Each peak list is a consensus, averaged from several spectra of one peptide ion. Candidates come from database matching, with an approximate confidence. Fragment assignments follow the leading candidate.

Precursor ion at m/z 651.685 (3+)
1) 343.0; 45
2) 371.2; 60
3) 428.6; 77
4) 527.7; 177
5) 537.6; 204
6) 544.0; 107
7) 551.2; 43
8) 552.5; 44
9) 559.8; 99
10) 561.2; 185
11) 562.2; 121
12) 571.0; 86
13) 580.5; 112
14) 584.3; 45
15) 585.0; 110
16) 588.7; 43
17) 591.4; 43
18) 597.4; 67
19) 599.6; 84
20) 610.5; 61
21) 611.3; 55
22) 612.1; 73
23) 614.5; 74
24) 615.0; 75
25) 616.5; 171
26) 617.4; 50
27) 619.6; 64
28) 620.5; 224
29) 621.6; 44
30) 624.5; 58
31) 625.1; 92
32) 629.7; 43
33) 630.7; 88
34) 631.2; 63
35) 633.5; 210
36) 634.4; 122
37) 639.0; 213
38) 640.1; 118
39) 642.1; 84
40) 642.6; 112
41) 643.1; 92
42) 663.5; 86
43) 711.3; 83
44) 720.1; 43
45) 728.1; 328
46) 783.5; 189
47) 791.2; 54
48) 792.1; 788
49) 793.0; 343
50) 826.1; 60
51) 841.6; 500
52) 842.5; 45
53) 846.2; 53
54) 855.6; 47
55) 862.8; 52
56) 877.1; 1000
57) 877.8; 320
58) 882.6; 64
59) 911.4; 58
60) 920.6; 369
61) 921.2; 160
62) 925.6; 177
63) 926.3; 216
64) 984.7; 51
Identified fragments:
- 663.5: y11++
- 728.1: y12++ +E
- 792.1: y13++ +Q
- 841.6: y14++ +V
- 877.1: y15++ +A
- 920.6: y16++ +S
- 371.2: b4
- 643.1: b12++
- 711.3: b13++ +H
- 826.1: b15++ +DN
First choice: LSAVQESLITLEHDNKR (99%)
Mods: none
Chemical formula: C83H141N25O29
Organism: Schizosaccharomyces pombe
Residues the ladder does not order: S7-E12, D14-N15, K16-R17

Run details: The biological source of the sample is Schizosaccharomyces pombe. MS/MS fragmentation: CID. Fragment tolerance: 0.5 m/z.